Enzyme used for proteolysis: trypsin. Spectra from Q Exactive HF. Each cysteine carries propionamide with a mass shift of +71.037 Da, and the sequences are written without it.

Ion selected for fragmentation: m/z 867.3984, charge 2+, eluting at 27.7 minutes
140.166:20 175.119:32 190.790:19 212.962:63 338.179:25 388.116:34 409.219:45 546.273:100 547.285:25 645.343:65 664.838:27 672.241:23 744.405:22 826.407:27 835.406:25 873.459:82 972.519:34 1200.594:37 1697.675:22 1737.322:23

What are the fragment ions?
y1 175.119
y2 338.179
b3-H2O 388.116
y3 409.219
y4 546.273
y5 645.343
y11++ 664.838
y6 744.405
y7 873.459
y8 972.519
y10 1200.594

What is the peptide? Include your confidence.
1. EEM[Oxidation]QNNVEVVHAYR, 0.99